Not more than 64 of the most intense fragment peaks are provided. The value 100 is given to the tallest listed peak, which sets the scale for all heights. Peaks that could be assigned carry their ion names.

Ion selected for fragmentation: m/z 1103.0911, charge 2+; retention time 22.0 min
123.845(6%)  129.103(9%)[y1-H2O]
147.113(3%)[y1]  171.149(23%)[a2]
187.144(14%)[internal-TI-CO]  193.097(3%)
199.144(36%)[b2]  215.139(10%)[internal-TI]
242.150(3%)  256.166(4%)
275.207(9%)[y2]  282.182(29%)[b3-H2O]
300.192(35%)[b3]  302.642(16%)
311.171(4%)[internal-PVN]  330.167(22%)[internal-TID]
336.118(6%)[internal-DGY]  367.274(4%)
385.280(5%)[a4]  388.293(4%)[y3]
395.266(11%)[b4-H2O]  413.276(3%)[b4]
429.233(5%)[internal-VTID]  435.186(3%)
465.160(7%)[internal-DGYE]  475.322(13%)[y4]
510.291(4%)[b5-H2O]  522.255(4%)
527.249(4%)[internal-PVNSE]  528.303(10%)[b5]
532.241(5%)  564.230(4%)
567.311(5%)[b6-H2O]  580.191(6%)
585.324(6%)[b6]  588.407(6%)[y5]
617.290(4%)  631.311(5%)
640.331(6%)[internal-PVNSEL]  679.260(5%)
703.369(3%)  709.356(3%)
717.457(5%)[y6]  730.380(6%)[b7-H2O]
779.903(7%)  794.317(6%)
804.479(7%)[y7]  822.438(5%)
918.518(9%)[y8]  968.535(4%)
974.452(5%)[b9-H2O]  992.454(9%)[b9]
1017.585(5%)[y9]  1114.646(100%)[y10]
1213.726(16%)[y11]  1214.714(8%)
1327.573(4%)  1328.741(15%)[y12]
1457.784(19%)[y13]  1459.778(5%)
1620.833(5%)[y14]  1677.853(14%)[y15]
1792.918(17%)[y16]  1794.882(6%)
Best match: VVTIDGYEDVPVNSELSLKK
How sure: secure
Chemical formula: C98H161N23O34
Error: +4.5 ppm
Bond coverage: 18 of 19
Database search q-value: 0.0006
Protein match: Oryzain alpha chain (LOC100831807, I1J2L7)
Residues: 236-255
Protein's organism: Brachypodium distachyon
Neutral mass: 2204.168 Da

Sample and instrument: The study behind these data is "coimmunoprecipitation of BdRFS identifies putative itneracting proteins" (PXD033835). In terms of species, the sample is from Brachypodium distachyon. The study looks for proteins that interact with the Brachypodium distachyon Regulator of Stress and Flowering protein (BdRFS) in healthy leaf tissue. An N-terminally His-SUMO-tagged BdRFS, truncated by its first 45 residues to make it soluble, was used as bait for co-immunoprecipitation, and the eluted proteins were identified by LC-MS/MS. Conditions of this sample: material: leaf; health: healthy; extract: co-immunoprecipitation eluate, in-gel trypsin digest. The enzyme used for digestion was trypsin. Setup: Q Exactive HF, HCD.